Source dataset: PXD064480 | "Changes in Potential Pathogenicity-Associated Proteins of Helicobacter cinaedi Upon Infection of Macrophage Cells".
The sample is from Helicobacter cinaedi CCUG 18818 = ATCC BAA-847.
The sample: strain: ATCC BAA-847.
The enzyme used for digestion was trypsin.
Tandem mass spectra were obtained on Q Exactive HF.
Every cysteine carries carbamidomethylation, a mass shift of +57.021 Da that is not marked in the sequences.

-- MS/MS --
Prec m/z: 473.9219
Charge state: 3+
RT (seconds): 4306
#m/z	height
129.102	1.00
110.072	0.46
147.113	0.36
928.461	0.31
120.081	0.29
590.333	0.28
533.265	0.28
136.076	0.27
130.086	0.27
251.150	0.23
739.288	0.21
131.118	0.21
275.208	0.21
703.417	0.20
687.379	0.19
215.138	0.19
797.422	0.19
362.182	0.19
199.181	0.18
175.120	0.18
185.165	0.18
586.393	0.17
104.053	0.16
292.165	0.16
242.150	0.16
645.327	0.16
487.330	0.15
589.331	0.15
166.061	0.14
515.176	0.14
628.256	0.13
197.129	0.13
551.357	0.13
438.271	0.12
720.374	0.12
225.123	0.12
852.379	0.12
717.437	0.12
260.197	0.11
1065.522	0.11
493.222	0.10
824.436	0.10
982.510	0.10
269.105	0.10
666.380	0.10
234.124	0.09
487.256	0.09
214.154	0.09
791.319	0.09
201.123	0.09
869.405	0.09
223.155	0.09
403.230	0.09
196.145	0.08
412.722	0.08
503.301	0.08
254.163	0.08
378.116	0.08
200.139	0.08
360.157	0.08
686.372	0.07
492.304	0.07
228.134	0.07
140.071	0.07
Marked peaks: y1 +K at 147.113, y2 +K at 275.208, y3 +Y at 438.271, y4 +L at 551.357, y5 +D at 666.380, y6 +M at 797.422, y7 +M at 928.461, y8 +H at 1065.522, y8^2 at 533.265, b2 +LQ at 242.150, b7 at 869.405, y1-H2O at 129.102, y1-NH3 at 130.086, y10-NH3^2 at 645.327, b2-NH3 at 225.123, b7-NH3 at 852.379, a2 at 214.154, internal-MDL at 360.157, internal-MMD at 378.116, internal-HMMD at 515.176, immonium M at 104.053, immonium H at 110.072, immonium Y at 136.076
What it could be:
  LQIHMMDLYKK (99%)
Calculated mass: 1418.7414 Da
Share of listed intensity explained: 47%
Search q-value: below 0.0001
From protein: Membrane protein insertase YidC (yidC, A0AAI8MNE4)
Position in protein: 433-443
Organism: Helicobacter cinaedi
Precursor neutral mass: 1418.744 Da